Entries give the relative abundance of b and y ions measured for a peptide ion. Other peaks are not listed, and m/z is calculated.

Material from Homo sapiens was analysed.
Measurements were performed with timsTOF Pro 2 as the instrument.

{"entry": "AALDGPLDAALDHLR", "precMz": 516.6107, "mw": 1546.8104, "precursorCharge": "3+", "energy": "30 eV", "mz_array": [327.190, 371.193, 398.227, 425.262, 428.214, 455.741, 512.283, 525.267, 540.289, 560.809, 589.320, 638.351, 646.833, 653.373, 703.375, 724.410, 738.894, 753.378, 795.447, 895.452, 910.474, 1023.558, 1120.611, 1292.659], "intensity_array": [3, 44, 33, 57, 46, 4, 28, 23, 35, 53, 88, 22, 100, 56, 26, 41, 18, 37, 74, 13, 80, 24, 18, 25], "assignment": ["y5 2+", "b4", "y7 2+", "y3", "b5", "y8 2+", "y9 2+", "b6", "y4", "y10 2+", "y11 2+", "b7", "y12 2+", "y5", "y13 2+", "y6", "y14 2+", "b8", "y7", "b10", "y8", "y9", "y10", "y12"]}

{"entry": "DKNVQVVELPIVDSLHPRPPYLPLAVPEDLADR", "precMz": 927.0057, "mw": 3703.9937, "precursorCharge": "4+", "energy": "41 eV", "mz_array": [290.146, 358.172, 408.198, 457.241, 474.267, 513.285, 585.299, 589.294, 598.320, 667.888, 684.367, 718.337, 725.401, 768.917, 783.436, 815.389, 893.989, 911.497, 912.479, 914.458, 960.023, 985.495, 1020.565, 1025.563, 1028.552, 1085.094, 1098.579, 1117.618, 1128.610, 1186.124, 1235.658, 1235.699, 1255.692, 1334.768, 1340.726, 1360.760, 1397.269, 1445.813, 1649.911], "intensity_array": [37, 62, 64, 28, 49, 66, 13, 50, 48, 67, 51, 50, 27, 21, 30, 67, 49, 43, 51, 36, 58, 34, 100, 73, 44, 52, 30, 46, 41, 48, 5, 48, 40, 39, 32, 5, 48, 78, 33], "assignment": ["y2", "b3", "y7 2+", "b4", "y4", "b9 2+", "b5", "y5", "y11 2+", "b12 2+", "b6", "y6", "b13 2+", "b14 2+", "b7", "y7", "b16 2+", "y16 2+", "b8", "y8", "y17 2+", "y9", "b18 2+", "b9", "y18 2+", "y19 2+", "y10", "b20 2+", "y20 2+", "y21 2+", "y22 2+", "b11", "b22 2+", "b12", "y24 2+", "b24 2+", "y25 2+", "b26 2+", "b15"]}

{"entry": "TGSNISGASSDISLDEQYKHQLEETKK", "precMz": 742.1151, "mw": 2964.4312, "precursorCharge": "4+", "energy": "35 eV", "mz_array": [275.208, 360.151, 376.255, 473.235, 505.298, 506.775, 560.267, 570.822, 617.289, 634.341, 652.354, 688.326, 716.383, 747.425, 775.358, 780.904, 838.418, 862.390, 875.483, 894.960, 938.476, 977.417, 977.455, 995.018, 1012.542, 1052.531, 1090.501, 1096.047, 1139.563, 1140.637, 1175.082, 1177.533, 1203.593, 1247.109, 1360.672], "intensity_array": [20, 25, 2, 55, 23, 25, 15, 27, 10, 27, 37, 19, 19, 24, 15, 18, 100, 16, 30, 18, 41, 19, 13, 53, 17, 28, 8, 18, 19, 18, 18, 12, 18, 18, 5], "assignment": ["y2", "b4", "y3", "b5", "y4", "y8 2+", "b6", "y9 2+", "b7", "y5", "y10 2+", "b8", "y11 2+", "y6", "b9", "y12 2+", "y13 2+", "b10", "y7", "y14 2+", "y15 2+", "b11", "b19 2+", "y16 2+", "y8", "y17 2+", "b12", "y18 2+", "y19 2+", "y9", "y20 2+", "b13", "y21 2+", "y22 2+", "y24 2+"]}

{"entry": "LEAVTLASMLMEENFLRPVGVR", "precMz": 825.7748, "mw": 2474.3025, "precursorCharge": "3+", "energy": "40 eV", "mz_array": [314.171, 413.239, 514.287, 527.330, 627.371, 658.359, 698.408, 723.880, 780.422, 796.515, 845.942, 889.458, 916.481, 924.977, 981.519, 1032.042, 1057.626, 1081.577, 1117.095, 1181.616], "intensity_array": [25, 35, 43, 52, 42, 32, 20, 27, 42, 27, 37, 44, 54, 32, 32, 100, 4, 21, 35, 25], "assignment": ["b3", "b4", "b5", "y5", "b6", "y11 2+", "b7", "y12 2+", "y13 2+", "y7", "y14 2+", "y15 2+", "b9", "y16 2+", "y17 2+", "y18 2+", "y9", "y19 2+", "y20 2+", "y21 2+"]}

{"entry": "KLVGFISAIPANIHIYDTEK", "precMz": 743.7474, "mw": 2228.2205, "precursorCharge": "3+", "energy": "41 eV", "mz_array": [242.186, 341.255, 377.203, 398.276, 453.222, 492.230, 509.764, 545.345, 549.340, 606.361, 650.830, 655.293, 658.429, 662.903, 707.372, 731.432, 745.461, 768.377, 786.407, 787.974, 816.498, 842.949, 905.436, 916.483, 927.020, 929.582, 944.994, 977.543, 994.528, 1018.520, 1051.070, 1097.672, 1132.563, 1203.600, 1211.715, 1300.653, 1324.799, 1413.737], "intensity_array": [66, 38, 55, 28, 72, 33, 68, 67, 57, 46, 98, 56, 69, 44, 51, 87, 61, 47, 6, 44, 100, 36, 83, 27, 76, 83, 29, 44, 89, 48, 48, 43, 27, 6, 31, 46, 26, 37], "assignment": ["b2", "b3", "y3", "b4", "y7 2+", "y4", "y8 2+", "b5", "b11 2+", "b12 2+", "y11 2+", "y5", "b6", "b13 2+", "y12 2+", "b14 2+", "b7", "y6", "y14 2+", "b15 2+", "b8", "y15 2+", "y7", "y16 2+", "b17 2+", "b9", "y17 2+", "b18 2+", "y18 2+", "y8", "y19 2+", "b11", "y9", "y10", "b12", "y11", "b13", "y12"]}

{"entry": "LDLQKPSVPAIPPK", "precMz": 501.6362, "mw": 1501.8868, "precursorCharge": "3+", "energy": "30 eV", "mz_array": [341.218, 517.324, 525.340, 622.392, 881.509, 905.545], "intensity_array": [77, 100, 98, 93, 53, 53], "assignment": ["y3", "y10 2+", "y5", "y6", "b8", "y9"]}